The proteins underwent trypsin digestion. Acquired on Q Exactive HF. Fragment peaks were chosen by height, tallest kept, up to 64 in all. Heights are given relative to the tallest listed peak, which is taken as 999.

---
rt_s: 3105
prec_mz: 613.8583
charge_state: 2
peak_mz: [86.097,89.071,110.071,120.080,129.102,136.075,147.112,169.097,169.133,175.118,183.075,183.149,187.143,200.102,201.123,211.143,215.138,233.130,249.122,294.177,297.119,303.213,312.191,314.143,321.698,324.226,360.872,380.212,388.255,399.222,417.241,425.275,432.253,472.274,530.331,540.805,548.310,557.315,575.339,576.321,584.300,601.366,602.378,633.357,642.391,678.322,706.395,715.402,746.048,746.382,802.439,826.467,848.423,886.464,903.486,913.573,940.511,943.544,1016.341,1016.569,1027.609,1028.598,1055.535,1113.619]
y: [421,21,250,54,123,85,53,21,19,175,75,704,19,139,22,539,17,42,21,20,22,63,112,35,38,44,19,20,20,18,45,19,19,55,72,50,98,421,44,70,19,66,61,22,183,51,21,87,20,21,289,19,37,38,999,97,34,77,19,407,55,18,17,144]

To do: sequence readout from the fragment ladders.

At charge 2+, a precursor m/z of 613.8583 gives a neutral mass of 1225.702 Da.

Reading the y ions from the C-terminus, with water plus a proton (19.018) as the start:
y1 175.118: +156.100 = R
y3 417.241: +242.123 = possibly E + L/I, or K + N
y4 530.331: +113.090 = L/I
y5 601.366: +71.035 = A
y6 715.402: +114.036 = N
y7 802.439: +87.037 = S
y8 903.486: +101.047 = T
y9 1016.569: +113.083 = L/I
y10 1113.619: +97.050 = P
Gap from the last y ion to MH+: 113.09 = L/I

Start at 1.007 (a proton) and follow the b series from the N-terminus:
b2 211.143: +210.136 = possibly L/I + P
b3 324.226: +113.083 = L/I
b4 425.275: +101.049 = T

Partial sequence: LPLTSNAL<242.123>R. Each L may be isoleucine.

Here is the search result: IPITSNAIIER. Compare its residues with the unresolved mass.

Gap 242.123 -> IE (242.127)
Its calculated mass is 1225.703 Da, and the precursor gives 1225.702.

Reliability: very high, 99%
Marked peaks: 86.097 (imm(L/I)); 175.118 (y1); 183.149 (a2); 187.143 (int IT-CO); 211.143 (b2); 215.138 (int IT); 312.191 (int PIT); 324.226 (b3); 399.222 (int PITS); 417.241 (y3); 425.275 (b4); 530.331 (y4); 548.310 (y10-H2O(2+)); 557.315 (y10(2+)); 584.300 (int PITSNA); 601.366 (y5); 715.402 (y6); 802.439 (y7); 886.464 (y8-NH3); 903.486 (y8); 1016.569 (y9); 1113.619 (y10)